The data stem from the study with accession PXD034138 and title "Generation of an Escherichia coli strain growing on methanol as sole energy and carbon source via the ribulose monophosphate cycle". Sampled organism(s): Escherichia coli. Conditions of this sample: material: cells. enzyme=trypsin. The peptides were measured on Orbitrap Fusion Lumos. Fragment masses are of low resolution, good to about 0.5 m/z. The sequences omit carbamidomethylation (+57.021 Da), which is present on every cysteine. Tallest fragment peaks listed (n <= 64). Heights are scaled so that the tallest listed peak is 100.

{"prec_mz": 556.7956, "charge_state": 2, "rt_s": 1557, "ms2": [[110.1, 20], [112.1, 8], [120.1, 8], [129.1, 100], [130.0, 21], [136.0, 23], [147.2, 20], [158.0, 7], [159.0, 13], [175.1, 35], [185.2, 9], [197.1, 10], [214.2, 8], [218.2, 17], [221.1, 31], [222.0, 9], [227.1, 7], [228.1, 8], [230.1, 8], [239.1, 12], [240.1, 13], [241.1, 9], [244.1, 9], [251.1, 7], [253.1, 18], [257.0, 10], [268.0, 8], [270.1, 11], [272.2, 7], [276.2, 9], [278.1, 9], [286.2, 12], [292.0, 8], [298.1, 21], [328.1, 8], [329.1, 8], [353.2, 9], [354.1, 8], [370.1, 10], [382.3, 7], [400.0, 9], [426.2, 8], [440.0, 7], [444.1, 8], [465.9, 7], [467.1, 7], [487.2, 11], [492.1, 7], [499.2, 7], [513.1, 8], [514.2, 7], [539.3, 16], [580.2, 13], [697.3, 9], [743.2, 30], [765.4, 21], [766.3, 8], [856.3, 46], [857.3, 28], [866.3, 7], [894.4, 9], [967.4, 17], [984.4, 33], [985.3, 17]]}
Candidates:
1) KQLYNYQR (very high, 99%)
Modifications: none
Theoretical neutral mass: 1111.5774 Da
Precursor error: -0.7 ppm
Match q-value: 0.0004
Protein: Amino-acid acetyltransferase (argA, P0A6C7)
Species: Escherichia coli
Annotated peaks: y6 856.3 | y1 175.1 | y7 984.4 | y5 743.2 | y6 13C 857.3 | Y immonium 136.0 | y7-NH3 967.4 | y7 13C 985.3 | b2-NH3 240.1 | y4 580.2 | b2-H2O 239.1 | b3 370.1 | b2 257.0 | b3-NH3 353.2 | y1-NH3 158.0